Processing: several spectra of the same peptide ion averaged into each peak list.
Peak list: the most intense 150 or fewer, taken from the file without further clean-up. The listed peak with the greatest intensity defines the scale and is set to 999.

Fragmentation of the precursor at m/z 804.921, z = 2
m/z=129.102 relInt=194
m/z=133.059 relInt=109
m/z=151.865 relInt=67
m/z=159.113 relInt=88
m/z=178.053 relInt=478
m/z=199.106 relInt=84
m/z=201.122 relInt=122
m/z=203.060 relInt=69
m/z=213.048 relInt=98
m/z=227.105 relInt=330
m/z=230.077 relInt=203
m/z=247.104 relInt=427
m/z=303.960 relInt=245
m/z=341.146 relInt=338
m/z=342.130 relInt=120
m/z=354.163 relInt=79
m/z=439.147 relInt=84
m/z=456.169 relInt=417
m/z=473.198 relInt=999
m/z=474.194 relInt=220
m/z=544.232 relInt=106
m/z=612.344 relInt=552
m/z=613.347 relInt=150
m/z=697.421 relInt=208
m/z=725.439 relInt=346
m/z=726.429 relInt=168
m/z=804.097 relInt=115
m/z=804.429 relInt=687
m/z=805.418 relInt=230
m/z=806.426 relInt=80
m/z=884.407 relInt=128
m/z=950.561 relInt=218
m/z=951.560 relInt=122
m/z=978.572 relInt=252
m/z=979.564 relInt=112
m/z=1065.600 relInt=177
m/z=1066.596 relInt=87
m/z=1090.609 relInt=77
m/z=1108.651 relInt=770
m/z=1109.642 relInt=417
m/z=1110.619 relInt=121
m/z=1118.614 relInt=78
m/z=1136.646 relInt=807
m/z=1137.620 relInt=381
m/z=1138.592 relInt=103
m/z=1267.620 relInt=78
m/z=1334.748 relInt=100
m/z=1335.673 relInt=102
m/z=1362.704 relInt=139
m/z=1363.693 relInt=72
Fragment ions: 133.06: y_1 | 247.10: y_2 | 473.20: y_4 | 544.23: y_5 | 884.41: y_9 | 1267.62: y_12 | 612.34: b_5 | 725.44: b_6 | 978.57: b_9 | 1065.60: b_10 | 1136.65: b_11 | 1362.70: b_13 | 230.08: y_2-NH3 | 456.17: y_4-NH3 | 1118.61: b_11-H2O | 201.12: a_2 | 950.56: a_9 | 1108.65: a_11 | 1334.75: a_13 | 199.11: int PE-CO | 227.11: int PE | 341.15: int PEN | 474.19: y_4 isotope | 613.35: b_5 isotope | 951.56: a_9 isotope | 979.56: b_9 isotope | 1066.60: b_10 isotope | 1109.64: a_11 isotope | 1363.69: b_13 isotope
Assignment: EVLNRIPGVSAPENN
Probability correct: 0.99
Chemical formula: C68H113N21O24 | Monoisotopic mass: 1607.8267 Da | Intensity explained: 68% | Cleavages seen: 8 of 14 | Source protein: Fe(3+) dicitrate transport protein FecA (fecA, P13036) | Position in protein: 155-169 | Order taken from the database: E1-L3, N4-R5, P7-V9, P12-E13

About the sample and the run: The analysed material came from Escherichia coli. Fragmentation: HCD.